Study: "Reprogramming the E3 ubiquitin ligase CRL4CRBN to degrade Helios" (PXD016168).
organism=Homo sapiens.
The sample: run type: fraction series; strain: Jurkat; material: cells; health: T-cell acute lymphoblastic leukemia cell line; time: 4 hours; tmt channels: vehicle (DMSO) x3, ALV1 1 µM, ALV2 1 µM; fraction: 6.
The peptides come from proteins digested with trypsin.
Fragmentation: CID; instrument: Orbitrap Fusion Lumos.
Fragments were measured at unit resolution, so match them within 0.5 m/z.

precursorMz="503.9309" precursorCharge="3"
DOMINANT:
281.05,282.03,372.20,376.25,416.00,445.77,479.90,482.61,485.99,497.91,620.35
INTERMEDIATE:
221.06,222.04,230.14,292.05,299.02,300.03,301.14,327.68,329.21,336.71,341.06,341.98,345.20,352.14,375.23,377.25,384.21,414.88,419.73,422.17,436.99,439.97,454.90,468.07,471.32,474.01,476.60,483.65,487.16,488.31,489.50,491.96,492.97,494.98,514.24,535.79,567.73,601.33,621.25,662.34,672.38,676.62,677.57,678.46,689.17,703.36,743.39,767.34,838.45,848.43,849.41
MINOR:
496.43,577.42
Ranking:
  [+229.1629]-FHSAAM[+15.9949]DEK[+229.1629] | very high, 99%
Precursor mass error: +0.6 ppm
Cleavages seen: 6 of 8
Source protein: Outer kinetochore KNL1 complex subunit KNL1 (KNL1, Q8NG31)
Protein positions: 1273-1281
Neutral mass: 1508.771 Da
Order taken from the database: F1-H2, D7-E8
What each peak is: b4-H2O(2+) = 327.68, b4(2+) = 336.71, b5(2+) = 372.20, y1 = 376.25, y4(2+) = 384.21, y5(2+) = 419.73, b6(2+) = 445.77, prec-H2O(3+) = 497.91, b2 = 514.24, b8(2+) or y8(2+) = 567.73, b3 = 601.33, y3 = 620.35, y3 iso1 = 621.25, b4 = 672.38, b5 = 743.39, y4 = 767.34, y5 = 838.45